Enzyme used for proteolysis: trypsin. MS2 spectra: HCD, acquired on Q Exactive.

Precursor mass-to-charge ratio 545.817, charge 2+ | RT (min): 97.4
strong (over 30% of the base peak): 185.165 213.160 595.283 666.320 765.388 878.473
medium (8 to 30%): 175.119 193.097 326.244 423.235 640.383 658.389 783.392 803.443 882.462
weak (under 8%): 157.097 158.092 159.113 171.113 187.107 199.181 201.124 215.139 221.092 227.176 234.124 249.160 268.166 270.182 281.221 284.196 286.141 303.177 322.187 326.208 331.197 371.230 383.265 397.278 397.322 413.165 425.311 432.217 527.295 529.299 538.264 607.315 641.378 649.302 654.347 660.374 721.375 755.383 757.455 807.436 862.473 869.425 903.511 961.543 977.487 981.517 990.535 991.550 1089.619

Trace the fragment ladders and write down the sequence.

The 2+ precursor ion, m/z 545.817, has neutral mass 1089.619 Da.

Series: y; read from: C-terminus; start: water plus a proton (19.018):
y1 175.119: +156.101 = R
y2 322.187: +147.068 = F
y3 423.235: +101.048 = T
y4 538.264: +115.029 = D
y5 595.283: +57.019 = G
y6 666.320: +71.037 = A
y7 765.388: +99.068 = V
y8 878.473: +113.085 = L/I
y9 991.550: +113.077 = L/I
Difference between MH+ and the last y ion: 99.08 = V

b series, N-terminal residue first, counted from a proton (1.007):
b2 213.160: +212.153 = tentatively L/I + V, order unknown
b3 326.244: +113.084 = L/I
b4 425.311: +99.067 = V

The assignment is VLLVAGDTFR, and calculation gives its mass as 1089.618 Da. The steps do not tell L from I, so the letters chosen there are not shown by the ladders.

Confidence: confident
Fragment ions:
y6: 666.320
b2: 213.160
y8: 878.473
a2: 185.165
y7: 765.388
y5: 595.283
b3: 326.244
y3: 423.235
y1: 175.119
y9: 991.550
internal LL-CO: 199.181
internal LL: 227.176
internal LVA: 284.196
y4: 538.264
internal VA: 171.113
b4: 425.311
y1-NH3: 158.092
y2: 322.187
internal LLVA: 397.278